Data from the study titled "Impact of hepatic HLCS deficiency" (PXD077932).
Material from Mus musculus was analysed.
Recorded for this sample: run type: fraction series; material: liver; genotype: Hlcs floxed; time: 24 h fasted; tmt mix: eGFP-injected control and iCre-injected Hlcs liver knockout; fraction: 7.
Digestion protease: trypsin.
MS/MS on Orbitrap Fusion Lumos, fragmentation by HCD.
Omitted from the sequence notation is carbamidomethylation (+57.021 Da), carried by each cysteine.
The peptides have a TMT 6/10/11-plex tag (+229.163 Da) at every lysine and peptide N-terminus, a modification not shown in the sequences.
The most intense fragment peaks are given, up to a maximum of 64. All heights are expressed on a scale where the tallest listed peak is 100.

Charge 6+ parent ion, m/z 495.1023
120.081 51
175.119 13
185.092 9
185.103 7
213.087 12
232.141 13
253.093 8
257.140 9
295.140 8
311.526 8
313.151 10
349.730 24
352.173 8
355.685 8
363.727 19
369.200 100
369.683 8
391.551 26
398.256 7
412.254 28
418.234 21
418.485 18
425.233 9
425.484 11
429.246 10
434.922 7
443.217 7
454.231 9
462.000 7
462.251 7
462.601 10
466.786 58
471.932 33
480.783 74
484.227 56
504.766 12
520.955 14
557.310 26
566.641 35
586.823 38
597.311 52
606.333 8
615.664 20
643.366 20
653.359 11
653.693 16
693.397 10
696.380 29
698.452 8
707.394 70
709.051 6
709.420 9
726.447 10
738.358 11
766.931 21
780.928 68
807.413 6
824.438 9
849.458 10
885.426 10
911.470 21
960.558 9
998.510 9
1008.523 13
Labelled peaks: {"175.119": "y_1", "232.141": "y_2", "369.200": "y_3", "185.103": "y_3++", "484.227": "y_4", "597.311": "y_5", "696.380": "y_6", "824.438": "y_7", "911.470": "y_8", "1008.523": "y_9", "504.766": "y_9++", "726.447": "b_5", "363.727": "b_5++", "412.254": "b_6++", "960.558": "b_7", "480.783": "b_7++", "586.823": "b_9++", "391.551": "b_9+++", "643.366": "b_10++", "429.246": "b_10+++", "707.394": "b_11++", "471.932": "b_11+++", "780.928": "b_12++", "520.955": "b_12+++", "849.458": "b_13++", "566.641": "b_13+++", "615.664": "b_14+++", "653.359": "b_15+++", "352.173": "y_3-NH3", "807.413": "y_7-NH3", "709.420": "b_5-NH3", "698.452": "a_5", "185.092": "internal PS", "213.087": "internal PD", "253.093": "internal DH", "295.140": "internal PSQ-H2O", "313.151": "internal PSQ", "454.231": "internal PDIQ", "738.358": "internal PDIQFH", "120.081": "imm. F", "653.693": "b_15+++ 13C"}
Putative peptide: SRPGVPHPDIQFHFLPSQVIDHGR (near certain, 99%)
Modifications: only the fixed ones; Molecular formula: C132[13C]4H206N39[15N]O35; Precursor mass error: +0.9 ppm; Bond coverage: 18 of 23; Measured neutral mass: 2964.570 Da